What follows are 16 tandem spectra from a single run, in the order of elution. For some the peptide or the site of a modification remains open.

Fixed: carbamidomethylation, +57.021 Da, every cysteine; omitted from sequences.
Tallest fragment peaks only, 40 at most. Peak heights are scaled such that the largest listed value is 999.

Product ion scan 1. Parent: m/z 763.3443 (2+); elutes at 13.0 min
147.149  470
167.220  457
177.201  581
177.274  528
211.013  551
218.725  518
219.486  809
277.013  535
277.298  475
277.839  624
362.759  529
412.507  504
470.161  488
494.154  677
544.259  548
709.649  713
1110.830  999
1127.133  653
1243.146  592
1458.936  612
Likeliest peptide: unknown
Observed mass: 1524.674 Da

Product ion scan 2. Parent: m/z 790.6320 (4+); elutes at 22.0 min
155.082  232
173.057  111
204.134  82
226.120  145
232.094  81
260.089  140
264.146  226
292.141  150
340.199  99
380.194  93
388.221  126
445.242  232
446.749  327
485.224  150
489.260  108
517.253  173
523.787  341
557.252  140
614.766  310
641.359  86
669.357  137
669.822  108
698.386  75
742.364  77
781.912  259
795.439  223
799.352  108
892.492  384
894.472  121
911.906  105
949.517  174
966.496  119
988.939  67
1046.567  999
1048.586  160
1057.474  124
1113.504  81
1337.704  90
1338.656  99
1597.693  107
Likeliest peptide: not identified
Observed mass: 3158.499 Da

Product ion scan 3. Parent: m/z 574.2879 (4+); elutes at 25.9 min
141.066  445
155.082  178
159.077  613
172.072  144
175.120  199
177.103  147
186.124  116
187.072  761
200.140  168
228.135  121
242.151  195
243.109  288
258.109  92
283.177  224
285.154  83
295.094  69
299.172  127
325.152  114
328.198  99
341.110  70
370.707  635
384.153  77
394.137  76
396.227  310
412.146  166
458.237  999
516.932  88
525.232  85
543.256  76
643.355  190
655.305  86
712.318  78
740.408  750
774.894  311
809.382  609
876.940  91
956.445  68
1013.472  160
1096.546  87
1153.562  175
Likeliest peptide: unidentified
Observed mass: 2293.122 Da

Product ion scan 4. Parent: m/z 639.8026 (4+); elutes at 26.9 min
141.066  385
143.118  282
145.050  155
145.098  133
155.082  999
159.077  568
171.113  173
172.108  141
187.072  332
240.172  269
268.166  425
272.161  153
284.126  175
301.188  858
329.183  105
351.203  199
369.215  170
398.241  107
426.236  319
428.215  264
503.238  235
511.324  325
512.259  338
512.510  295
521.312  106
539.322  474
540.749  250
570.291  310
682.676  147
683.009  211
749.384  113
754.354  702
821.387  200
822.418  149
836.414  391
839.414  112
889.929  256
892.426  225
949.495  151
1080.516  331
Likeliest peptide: unidentified
Observed mass: 2555.181 Da

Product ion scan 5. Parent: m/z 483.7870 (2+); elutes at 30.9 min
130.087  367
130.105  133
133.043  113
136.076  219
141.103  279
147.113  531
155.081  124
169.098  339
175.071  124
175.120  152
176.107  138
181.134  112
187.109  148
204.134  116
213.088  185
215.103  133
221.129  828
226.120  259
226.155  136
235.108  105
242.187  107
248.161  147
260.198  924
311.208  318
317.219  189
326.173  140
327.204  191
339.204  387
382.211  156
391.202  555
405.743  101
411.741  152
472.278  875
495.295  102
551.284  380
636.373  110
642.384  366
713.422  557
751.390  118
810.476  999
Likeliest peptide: QVPLTPSPK (prob. 40%); KLFSSSGLK (prob. 10%); something else (prob. 50%)
More than one peptide fits the precursor and some of the fragments.
Observed mass: 965.559 Da
Fragment assignments (top candidate): {"130.087": "y1-NH3", "147.113": "y1", "226.155": "y2-H2O", "636.373": "b6", "642.384": "y6"}

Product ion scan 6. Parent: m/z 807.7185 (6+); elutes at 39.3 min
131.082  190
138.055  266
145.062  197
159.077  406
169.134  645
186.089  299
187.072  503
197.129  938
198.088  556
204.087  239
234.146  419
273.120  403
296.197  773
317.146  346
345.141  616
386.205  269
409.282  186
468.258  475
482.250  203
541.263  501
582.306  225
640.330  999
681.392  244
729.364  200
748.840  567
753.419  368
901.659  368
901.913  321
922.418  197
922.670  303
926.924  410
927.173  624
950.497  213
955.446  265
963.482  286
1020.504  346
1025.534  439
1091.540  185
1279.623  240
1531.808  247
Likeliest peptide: unassigned
Observed mass: 4840.267 Da

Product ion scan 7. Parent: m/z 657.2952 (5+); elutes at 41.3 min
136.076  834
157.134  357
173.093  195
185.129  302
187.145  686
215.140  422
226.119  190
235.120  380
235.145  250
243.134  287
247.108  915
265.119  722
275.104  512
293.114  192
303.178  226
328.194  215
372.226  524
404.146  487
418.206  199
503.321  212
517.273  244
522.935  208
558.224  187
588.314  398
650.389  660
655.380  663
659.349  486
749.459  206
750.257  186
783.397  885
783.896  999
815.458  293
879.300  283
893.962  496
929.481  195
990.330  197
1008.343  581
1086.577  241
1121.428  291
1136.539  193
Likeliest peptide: unassigned
Observed mass: 3281.440 Da
Part of the spectrum fits: LASTLVHLGEYQAAVDGAR [z=3] - b2 185.129, y3 303.178, y4 418.206, y5 517.273, y6 588.314, y7 659.349, y11 1136.539

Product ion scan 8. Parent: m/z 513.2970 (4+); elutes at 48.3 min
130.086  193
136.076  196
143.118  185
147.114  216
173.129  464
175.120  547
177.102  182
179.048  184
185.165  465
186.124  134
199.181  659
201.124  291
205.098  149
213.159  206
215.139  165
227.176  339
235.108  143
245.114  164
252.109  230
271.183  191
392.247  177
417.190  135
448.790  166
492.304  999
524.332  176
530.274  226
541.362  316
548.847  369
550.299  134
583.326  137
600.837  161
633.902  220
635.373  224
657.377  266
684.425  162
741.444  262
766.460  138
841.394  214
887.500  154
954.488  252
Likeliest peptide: FGLNHNTGLISILEPIRR (prob. 99%)
Mods: none
Observed mass: 2049.159 Da
Order not shown by the fragments: F1-G2, L3-H5, L13-E14, P15-R17
Fragment assignments: {"173.129": "internal IS-CO", "175.120": "y1", "177.102": "a2", "199.181": "internal LI-CO", "201.124": "internal IS", "205.098": "b2", "227.176": "internal LI", "252.109": "internal NH", "271.183": "y4++", "392.247": "y6++", "448.790": "y7++", "492.304": "y8++", "524.332": "y4-NH3", "541.362": "y4", "548.847": "y9++", "633.902": "y11++", "684.425": "y12++", "741.444": "y13++", "766.460": "y6-NH3", "841.394": "b8", "954.488": "b9"}

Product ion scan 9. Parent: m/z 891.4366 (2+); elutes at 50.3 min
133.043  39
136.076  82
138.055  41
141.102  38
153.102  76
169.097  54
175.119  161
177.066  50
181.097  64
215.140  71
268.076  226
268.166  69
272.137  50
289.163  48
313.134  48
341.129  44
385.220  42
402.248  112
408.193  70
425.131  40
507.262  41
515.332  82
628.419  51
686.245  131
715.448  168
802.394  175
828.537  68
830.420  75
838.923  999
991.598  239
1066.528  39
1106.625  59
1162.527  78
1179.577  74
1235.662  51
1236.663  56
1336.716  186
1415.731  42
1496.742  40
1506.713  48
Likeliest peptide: unidentified
Observed mass: 1780.859 Da

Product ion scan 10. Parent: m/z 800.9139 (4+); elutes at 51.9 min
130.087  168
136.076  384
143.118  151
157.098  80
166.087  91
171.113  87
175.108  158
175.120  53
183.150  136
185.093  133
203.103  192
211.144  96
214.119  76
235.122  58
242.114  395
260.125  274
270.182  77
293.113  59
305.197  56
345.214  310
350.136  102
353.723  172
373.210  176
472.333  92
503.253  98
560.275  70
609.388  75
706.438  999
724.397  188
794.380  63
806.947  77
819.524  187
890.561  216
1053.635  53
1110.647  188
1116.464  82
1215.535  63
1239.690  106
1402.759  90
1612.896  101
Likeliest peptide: unidentified
Observed mass: 3199.626 Da
Part of the spectrum fits: TTGIVM[+15.9949]DSGDGVTHTVPIYEGYALPHAILR [z=4] - y1 175.120, b2 203.103, b3 260.125, b4 373.210, y6 706.438, y7 819.524, y8 890.561, y10 1110.647, y11 1239.690

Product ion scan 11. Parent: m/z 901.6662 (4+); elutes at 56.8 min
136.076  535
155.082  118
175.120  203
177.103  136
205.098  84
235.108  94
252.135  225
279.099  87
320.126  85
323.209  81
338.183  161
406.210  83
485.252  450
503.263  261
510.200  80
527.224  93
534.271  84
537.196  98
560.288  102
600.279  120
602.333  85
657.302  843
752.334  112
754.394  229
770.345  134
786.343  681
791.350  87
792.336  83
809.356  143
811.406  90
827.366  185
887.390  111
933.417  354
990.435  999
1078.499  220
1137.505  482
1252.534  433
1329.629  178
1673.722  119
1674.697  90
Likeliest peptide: GSQGSQGPAGPPGPPGPPGPPGVSGGGYDFGFEGDFYR (prob. 90%)
Mods: none
Observed mass: 3602.636 Da
Order not shown by the fragments: G1-A9, P11-G13, P14-G16, P17-Y28
Fragment assignments: {"136.076": "imm. Y", "155.082": "internal GP", "175.120": "y1", "177.103": "internal FG-CO", "205.098": "internal FG", "252.135": "internal GPP", "279.099": "internal YD", "320.126": "internal DFG", "338.183": "y2", "406.210": "internal PGPPG", "485.252": "y3", "503.263": "internal PPGPPG", "527.224": "b6-H2O", "600.279": "y4", "657.302": "y5", "752.334": "b9-H2O", "770.345": "b9", "786.343": "y6", "809.356": "b10-H2O", "827.366": "b10", "933.417": "y7", "990.435": "y8", "1078.499": "b13", "1137.505": "y9", "1252.534": "y10", "1329.629": "b16"}

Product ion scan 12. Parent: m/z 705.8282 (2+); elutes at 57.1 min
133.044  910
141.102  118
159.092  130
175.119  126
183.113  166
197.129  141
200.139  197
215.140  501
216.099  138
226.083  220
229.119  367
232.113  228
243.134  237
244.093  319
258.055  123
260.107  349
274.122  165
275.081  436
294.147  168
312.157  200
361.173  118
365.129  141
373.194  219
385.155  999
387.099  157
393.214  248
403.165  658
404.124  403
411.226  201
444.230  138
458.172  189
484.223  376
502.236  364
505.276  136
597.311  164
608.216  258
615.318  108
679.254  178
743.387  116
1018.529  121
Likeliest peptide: unassigned
Observed mass: 1409.642 Da

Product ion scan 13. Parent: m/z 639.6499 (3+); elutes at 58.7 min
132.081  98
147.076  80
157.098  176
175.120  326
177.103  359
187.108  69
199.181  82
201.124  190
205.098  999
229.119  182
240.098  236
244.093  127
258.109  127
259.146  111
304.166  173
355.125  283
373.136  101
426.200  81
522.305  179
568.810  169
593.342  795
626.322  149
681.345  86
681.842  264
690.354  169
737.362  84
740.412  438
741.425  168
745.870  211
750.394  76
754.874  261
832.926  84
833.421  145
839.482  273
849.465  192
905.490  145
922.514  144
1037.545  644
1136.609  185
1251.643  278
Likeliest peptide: unassigned
Observed mass: 1915.928 Da

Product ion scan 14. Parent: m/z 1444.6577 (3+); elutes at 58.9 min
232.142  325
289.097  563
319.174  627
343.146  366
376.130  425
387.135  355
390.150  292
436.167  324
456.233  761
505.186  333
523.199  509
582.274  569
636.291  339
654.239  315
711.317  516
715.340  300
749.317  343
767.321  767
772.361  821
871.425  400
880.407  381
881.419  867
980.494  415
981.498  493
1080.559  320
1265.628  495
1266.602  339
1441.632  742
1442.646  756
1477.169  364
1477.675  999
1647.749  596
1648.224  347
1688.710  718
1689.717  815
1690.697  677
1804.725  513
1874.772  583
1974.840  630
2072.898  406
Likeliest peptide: ISCQFMLCPELPPNCIEAVVVADSCPQCGQVGCVHSGR (prob. 90%)
Mods: only the fixed ones
Observed mass: 4330.951 Da
Order not shown by the fragments: I1-F5, C8-L11, P12-V19, A22-D23, S24-C25, P26-Q30, C33-V34, G37-R38
Fragment assignments: {"232.142": "y2", "319.174": "y3", "343.146": "b3-H2O", "376.130": "internal SCQ", "387.135": "internal CPE", "436.167": "internal CQF", "456.233": "y4", "523.199": "internal SCQF", "582.274": "internal PPNCI", "636.291": "b5", "711.317": "internal PPNCIE", "715.340": "y6", "749.317": "b6-H2O", "767.321": "b6", "772.361": "y7", "871.425": "y8", "880.407": "b7", "1441.632": "y13", "1442.646": "y13 isotope", "1477.169": "y27++", "1477.675": "y27++ isotope", "1688.710": "y15", "1689.717": "y15 isotope", "1874.772": "y17", "2072.898": "y19"}

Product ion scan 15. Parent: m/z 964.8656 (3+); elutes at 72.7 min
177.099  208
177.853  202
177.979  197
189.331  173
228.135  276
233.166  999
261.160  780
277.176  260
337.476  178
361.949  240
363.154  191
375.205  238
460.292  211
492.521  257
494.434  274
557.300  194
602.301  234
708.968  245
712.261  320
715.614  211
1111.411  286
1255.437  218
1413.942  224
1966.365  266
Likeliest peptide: unknown
Observed mass: 2891.575 Da

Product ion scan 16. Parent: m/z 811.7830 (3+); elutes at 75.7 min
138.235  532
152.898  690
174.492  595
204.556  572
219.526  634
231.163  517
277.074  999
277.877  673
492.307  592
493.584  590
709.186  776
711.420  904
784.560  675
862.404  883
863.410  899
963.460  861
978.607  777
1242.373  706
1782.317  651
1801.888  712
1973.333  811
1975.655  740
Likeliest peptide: no reliable match
Observed mass: 2432.327 Da

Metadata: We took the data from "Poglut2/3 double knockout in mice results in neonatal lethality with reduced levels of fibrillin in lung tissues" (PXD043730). The sample was taken from Mus musculus. Proteins were digested with trypsin. Acquisition details: instrument Q Exactive, fragmentation HCD.